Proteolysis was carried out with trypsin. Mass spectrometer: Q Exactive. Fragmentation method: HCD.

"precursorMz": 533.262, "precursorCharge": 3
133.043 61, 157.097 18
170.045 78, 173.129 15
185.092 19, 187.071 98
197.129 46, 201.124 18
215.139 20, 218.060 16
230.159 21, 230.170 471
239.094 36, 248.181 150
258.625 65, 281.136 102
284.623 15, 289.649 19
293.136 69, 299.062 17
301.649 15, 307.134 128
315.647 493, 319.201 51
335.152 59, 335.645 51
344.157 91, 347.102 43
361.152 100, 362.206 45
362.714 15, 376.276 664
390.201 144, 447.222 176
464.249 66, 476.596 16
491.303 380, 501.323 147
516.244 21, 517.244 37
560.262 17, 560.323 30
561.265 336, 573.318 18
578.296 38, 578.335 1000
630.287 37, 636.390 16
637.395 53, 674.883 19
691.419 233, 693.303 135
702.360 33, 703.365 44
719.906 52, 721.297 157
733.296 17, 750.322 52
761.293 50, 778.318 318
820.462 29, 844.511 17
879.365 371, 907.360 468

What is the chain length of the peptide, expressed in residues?
Its length is 10 residues.

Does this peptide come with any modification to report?
Yes (a TMT 6/10/11-plex tag on the N-terminus, carbamidomethylation on C1, carbamidomethylation on C4 and a TMT 6/10/11-plex tag on K10).

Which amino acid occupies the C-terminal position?
K, lysine.

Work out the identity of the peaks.
376.28 [y1 +K[TMT6plex]], 491.30 [y2 +D], 578.34 [y3 +S], 691.42 [y4 +I], 820.46 [y5 +E], 390.20 [b1 +[TMT6plex]-C[Carbamidomethyl]], 447.22 [b2 +G], 561.27 [b3 +N], 721.30 [b4 +C[Carbamidomethyl]], 778.32 [b5 +G], 907.36 [b6 +E], 560.32 [y3-H2O], 761.29 [b5-NH3], 362.21 [a1], 693.30 [a4], 750.32 [a5], 879.37 [a6], 173.13 [int(IS-CO)], 187.07 [int(GE)], 201.12 [int(IS)], 218.06 [int(C[Carbamidomethyl]G)], 347.10 [int(C[Carbamidomethyl]GE)], 133.04 [immonium C(cam)], 230.17 [intact tag]

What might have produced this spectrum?
[TMT6plex]-C[Carbamidomethyl]GNC[Carbamidomethyl]GEISDK[TMT6plex]
Match probability: 99%
Other contenders: none found

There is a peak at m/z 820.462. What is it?
The annotation at m/z 820.462 is y5, which stands for the last 5 residues (EISDK), charge 1+.

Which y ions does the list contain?
y1, y2, y3, y4 and y5.